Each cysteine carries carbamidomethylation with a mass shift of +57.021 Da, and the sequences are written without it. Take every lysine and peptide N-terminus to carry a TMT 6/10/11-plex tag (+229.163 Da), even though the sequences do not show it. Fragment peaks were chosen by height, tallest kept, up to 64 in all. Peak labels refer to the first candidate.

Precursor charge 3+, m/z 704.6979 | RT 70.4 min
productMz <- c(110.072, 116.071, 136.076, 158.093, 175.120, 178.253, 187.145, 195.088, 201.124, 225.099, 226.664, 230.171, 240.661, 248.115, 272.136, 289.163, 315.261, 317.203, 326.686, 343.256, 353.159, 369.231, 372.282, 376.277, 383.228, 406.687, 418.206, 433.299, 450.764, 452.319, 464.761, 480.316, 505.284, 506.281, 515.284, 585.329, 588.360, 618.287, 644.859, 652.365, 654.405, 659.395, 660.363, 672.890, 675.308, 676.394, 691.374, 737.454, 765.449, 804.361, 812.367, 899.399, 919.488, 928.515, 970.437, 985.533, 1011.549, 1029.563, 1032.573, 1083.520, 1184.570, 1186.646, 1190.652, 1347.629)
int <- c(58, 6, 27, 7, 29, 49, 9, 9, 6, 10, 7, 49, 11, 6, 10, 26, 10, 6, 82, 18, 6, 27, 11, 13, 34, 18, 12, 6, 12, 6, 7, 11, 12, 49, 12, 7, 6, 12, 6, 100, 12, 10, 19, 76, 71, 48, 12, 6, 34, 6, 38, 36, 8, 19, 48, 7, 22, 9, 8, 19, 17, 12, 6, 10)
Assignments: 175.12 y1, 289.16 y2, 418.21 y3, 618.29 y5, 675.31 y6, 812.37 y7, 406.69 y7²⁺, 899.40 y8, 970.44 y9, 1083.52 y10, 1184.57 y11, 1347.63 y12, 343.26 b1, 480.32 b2, 240.66 b2²⁺, 652.37 b4, 326.69 b4²⁺, 765.45 b5, 383.23 b5²⁺, 928.52 b6, 464.76 b6²⁺, 1029.56 b7, 515.28 b7²⁺, 158.09 y1-NH3, 272.14 y2-NH3, 1011.55 b7-H2O, 506.28 b7-H2O²⁺, 315.26 a1, 452.32 a2, 737.45 a5, 195.09 internal HG, 225.10 internal SH, 353.16 internal ASHG, 110.07 imm H, 136.08 imm Y, 230.17 cleaved tag
Assignment: LHGDIYTIASHGAEENR (0.99)
PTMs: only the fixed ones | Formula: C88[13C]4H143N26[15N]O30 | Calculated monoisotopic mass: 2111.0599 Da | Residues the ladder does not order: G3-D4, A13-E14

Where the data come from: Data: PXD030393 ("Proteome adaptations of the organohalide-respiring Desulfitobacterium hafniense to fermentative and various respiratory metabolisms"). The origin of the sample is Desulfitobacterium hafniense DCB-2. Sample details: strain: DCB-2; material: cells; extract: OFF-Gel peptide fraction; fraction: 05. The digesting enzyme was trypsin. MS2 spectra: HCD, acquired on Orbitrap Fusion Lumos.